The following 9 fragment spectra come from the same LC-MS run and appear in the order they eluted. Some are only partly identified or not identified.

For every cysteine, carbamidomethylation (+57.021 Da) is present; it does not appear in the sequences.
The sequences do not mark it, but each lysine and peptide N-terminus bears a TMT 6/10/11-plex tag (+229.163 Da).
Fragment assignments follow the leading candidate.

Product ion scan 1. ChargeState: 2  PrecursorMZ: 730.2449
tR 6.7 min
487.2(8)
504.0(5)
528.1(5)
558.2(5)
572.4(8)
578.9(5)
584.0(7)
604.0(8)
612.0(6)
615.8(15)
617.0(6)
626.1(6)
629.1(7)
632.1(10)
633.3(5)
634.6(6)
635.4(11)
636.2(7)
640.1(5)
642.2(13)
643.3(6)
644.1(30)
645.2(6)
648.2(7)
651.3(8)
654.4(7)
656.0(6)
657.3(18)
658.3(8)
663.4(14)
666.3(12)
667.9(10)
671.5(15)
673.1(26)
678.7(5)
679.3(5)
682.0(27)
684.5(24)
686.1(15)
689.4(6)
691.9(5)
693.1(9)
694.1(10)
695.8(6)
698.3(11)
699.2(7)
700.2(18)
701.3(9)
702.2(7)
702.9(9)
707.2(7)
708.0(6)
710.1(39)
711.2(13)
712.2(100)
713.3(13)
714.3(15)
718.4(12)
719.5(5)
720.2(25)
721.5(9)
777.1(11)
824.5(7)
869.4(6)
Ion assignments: -
Putative peptide: no peptide assigned

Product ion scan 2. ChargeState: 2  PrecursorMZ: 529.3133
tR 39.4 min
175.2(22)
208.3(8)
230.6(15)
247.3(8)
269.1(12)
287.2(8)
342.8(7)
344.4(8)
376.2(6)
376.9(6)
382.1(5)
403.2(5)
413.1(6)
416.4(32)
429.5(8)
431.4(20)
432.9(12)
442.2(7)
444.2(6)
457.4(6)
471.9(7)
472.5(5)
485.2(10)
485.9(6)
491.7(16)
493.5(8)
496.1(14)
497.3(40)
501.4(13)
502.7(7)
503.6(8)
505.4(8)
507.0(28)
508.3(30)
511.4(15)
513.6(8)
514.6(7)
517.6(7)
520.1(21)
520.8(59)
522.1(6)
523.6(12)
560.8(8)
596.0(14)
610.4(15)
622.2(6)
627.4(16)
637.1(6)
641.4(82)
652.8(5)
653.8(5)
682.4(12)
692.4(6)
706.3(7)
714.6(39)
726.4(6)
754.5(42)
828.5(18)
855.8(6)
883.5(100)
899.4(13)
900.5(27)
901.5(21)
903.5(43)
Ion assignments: y1+ = 175.2; y2-NH3+ = 287.2; b1+ = 344.4; a2+ = 403.2; b2+ = 431.4; b3-NH3+ = 511.4; p-H2O++ = 520.8; y5+ = 627.4; b4+ = 641.4; y6+ = 714.6; b5+ = 754.5; b6+ = 883.5
Putative peptide: NSPLLER (65%); alternatively anything else (35%)

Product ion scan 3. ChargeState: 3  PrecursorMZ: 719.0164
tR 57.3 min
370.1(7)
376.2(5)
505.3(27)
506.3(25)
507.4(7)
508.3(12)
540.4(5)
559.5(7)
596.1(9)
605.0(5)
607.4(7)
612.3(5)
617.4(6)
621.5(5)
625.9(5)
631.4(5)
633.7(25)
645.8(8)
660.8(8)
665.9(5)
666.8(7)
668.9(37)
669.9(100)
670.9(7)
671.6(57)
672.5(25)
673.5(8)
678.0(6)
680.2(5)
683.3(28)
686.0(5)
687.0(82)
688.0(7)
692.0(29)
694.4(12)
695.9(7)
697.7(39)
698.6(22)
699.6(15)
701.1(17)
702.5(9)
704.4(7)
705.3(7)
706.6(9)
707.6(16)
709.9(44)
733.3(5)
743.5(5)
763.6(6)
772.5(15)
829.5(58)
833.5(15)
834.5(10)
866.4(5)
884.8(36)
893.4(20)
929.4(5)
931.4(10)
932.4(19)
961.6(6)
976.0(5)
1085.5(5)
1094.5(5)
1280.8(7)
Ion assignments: -
Putative peptide: no reliable match

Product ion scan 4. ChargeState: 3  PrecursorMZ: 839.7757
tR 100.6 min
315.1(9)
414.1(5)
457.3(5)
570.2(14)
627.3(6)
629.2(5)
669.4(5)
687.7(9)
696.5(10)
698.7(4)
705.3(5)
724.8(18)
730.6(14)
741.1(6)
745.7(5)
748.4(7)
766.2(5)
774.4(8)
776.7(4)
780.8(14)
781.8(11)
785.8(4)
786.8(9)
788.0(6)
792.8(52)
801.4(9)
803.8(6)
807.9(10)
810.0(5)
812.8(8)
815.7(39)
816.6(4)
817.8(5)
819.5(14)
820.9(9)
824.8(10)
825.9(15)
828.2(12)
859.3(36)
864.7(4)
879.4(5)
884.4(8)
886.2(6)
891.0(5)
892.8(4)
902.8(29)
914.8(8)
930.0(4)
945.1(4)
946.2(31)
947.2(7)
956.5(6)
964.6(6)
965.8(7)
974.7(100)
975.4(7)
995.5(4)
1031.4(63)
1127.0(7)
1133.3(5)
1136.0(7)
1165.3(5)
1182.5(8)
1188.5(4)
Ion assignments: -
Putative peptide: no peptide assigned

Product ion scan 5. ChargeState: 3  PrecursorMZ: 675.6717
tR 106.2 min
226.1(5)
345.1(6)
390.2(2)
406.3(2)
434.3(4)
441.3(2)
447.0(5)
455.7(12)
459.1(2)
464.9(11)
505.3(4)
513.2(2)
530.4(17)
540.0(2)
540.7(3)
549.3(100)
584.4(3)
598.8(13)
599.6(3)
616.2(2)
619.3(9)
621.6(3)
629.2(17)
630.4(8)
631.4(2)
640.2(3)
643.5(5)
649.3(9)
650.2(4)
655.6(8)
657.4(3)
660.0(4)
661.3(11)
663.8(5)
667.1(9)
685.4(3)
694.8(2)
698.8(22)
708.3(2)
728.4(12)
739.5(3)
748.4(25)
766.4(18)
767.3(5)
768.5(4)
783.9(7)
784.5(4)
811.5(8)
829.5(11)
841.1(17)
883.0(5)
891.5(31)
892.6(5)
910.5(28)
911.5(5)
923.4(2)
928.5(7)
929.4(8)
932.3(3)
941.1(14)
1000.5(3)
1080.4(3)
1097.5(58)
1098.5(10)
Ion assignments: -
Putative peptide: unknown

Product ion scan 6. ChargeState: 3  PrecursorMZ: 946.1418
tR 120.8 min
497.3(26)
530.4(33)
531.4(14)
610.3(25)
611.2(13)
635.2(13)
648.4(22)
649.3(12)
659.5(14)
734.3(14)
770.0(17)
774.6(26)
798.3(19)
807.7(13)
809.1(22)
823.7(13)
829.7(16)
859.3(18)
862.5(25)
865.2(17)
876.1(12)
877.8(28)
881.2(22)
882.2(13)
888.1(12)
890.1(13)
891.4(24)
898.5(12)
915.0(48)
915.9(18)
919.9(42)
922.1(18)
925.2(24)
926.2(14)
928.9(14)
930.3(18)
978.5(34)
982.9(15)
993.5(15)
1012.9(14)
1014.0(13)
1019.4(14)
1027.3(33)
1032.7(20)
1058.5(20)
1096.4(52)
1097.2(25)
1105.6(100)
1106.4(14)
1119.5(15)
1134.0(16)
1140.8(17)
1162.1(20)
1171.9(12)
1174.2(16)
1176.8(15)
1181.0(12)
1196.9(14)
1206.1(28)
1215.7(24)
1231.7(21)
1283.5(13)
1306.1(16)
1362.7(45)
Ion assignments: -
Putative peptide: unassigned

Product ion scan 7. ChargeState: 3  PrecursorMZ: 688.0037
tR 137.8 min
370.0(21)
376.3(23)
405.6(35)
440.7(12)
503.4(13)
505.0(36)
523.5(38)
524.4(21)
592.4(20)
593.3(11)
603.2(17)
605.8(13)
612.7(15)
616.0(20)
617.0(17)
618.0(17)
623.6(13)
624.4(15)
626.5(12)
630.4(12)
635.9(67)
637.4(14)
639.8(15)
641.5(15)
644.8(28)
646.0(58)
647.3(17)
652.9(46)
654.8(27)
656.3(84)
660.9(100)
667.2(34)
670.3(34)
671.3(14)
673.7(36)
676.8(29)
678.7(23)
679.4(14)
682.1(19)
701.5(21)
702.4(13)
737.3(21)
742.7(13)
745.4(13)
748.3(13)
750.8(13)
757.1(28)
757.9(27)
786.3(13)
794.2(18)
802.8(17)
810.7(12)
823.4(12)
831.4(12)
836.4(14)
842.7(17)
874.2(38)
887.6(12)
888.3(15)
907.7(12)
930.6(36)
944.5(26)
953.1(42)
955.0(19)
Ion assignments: -
Putative peptide: none found

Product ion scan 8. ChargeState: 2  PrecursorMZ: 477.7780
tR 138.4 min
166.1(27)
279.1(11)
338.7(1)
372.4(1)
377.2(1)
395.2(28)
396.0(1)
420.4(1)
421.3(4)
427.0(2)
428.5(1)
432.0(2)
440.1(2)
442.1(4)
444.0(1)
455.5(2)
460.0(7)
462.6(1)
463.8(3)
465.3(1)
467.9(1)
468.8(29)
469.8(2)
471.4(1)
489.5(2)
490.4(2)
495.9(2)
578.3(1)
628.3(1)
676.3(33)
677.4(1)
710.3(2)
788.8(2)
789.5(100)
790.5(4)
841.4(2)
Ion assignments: -
Putative peptide: not identified

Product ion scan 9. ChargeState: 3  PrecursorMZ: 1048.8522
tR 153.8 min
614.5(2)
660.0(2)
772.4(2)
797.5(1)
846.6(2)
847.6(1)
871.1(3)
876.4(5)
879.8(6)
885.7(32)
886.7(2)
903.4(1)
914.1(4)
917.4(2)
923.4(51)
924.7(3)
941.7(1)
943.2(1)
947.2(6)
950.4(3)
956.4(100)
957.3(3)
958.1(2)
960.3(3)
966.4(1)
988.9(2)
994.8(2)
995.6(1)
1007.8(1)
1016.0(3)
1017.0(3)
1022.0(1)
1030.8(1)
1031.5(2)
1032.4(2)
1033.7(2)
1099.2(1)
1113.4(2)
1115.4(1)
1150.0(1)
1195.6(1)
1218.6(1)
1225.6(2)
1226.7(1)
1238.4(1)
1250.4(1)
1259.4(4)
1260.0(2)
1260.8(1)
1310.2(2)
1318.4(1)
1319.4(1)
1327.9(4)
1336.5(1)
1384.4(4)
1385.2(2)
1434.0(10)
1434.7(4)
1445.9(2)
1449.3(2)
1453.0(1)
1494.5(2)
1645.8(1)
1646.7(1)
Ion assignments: -
Putative peptide: no peptide assigned

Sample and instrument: The sample was taken from Homo sapiens. Sample details: fraction: 17. Proteins were cut into peptides with trypsin. Instrument: Orbitrap Fusion Lumos; fragmentation: CID. MS2 resolution: low (0.5 m/z tolerance).